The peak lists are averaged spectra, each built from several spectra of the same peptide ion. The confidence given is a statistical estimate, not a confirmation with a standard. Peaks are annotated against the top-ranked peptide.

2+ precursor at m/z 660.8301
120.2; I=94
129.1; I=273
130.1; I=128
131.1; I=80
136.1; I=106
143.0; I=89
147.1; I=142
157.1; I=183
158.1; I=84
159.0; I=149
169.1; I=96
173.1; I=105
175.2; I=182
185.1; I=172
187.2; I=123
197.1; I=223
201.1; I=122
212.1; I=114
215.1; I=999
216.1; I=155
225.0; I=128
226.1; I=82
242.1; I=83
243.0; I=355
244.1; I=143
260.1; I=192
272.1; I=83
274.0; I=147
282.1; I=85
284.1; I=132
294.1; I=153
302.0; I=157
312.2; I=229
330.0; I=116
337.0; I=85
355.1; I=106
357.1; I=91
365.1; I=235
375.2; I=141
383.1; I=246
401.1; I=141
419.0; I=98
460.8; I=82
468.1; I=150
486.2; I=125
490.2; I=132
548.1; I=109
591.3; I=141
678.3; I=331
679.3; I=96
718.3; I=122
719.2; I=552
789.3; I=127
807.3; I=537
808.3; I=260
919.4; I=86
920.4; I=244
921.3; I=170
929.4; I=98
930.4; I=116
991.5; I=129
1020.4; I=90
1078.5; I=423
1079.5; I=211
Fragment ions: 215.1: a2+, 807.3: y7+, 1078.5: y10+, 243.0: b2+, 678.3: y6+, 129.1: y1-H2O+, 808.3: y7+ M+1, 383.1: b4-H2O+, 920.4: y8+, 312.2: b3-H2O+, 1079.5: y10+ M+1, 260.1: y2+, 921.3: y8+ M+1, 302.0: a3+, 147.1: y1+, 375.2: y3+, 591.3: y5+, 401.1: b4+, 490.2: y4+, 991.5: y9+, 225.0: b2-H2O+, 789.3: y7-H2O+, 486.2: a5+, 330.0: b3+, 679.3: y6+ M+1, 242.1: y2-H2O+, 460.8: y8++
First choice: EISAIESTDDLK (confidence 99%)
Chemical formula: C55H93N13O24
Theoretical neutral mass: 1319.6456 Da
Matched intensity: 56%

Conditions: Taxon: Zea mays. Peptide fragmentation: HCD. Fragment tolerance: 0.5 m/z.